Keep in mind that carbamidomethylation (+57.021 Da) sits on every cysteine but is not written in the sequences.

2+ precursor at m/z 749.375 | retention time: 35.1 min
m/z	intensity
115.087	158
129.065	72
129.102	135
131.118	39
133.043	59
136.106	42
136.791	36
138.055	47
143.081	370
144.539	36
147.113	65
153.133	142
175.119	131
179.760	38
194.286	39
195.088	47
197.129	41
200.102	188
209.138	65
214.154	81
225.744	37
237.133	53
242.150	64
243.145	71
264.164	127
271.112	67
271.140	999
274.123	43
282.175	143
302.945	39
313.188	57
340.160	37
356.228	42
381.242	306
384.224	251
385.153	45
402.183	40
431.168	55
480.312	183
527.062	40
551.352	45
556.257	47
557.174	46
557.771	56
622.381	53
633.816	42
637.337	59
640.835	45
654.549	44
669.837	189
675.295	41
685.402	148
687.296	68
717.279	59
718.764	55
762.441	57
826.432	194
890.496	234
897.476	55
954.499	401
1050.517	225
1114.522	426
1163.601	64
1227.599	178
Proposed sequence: AAQLCGAGM[Oxidation]AAVVEK[Label:13C(6)]
Confidence: very strong
Modified residues: oxidation on M9 and a heavy SILAC label on K15 | Matched intensity: 72% | Backbone bonds with an ion: 12 of 14 | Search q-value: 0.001 | From protein: Hexokinase-1 (Hk1, P17710) | Protein positions: 886-900 | Species: Mus musculus | Neutral mass: 1496.735 Da | Stretches of unproven order: G8-M9
Annotated peaks: [(115.087, "a2"), (129.065, "int GA"), (133.043, "imm C(cam)"), (136.106, "y1-NH3"), (143.081, "b2"), (153.133, "y1"), (200.102, "int AQ"), (214.154, "int QL-CO"), (242.150, "int QL"), (243.145, "a3"), (264.164, "y2-H2O"), (271.140, "b3"), (274.123, "int LC"), (282.175, "y2"), (313.188, "int AQL"), (356.228, "a4"), (381.242, "y3"), (384.224, "b4"), (480.312, "y4"), (551.352, "y5"), (557.771, "y11(2+)"), (622.381, "y6"), (669.837, "y13-NH3(2+)"), (762.441, "y8-CH4SO"), (826.432, "y8"), (890.496, "y10-CH4SO"), (897.476, "y9"), (954.499, "y10"), (1114.522, "y11"), (1227.599, "y12")]

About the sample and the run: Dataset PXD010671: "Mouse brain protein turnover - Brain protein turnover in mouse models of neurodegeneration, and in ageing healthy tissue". Species of origin: Mus musculus. Digestion was done with trypsin. Setup: Q Exactive, HCD.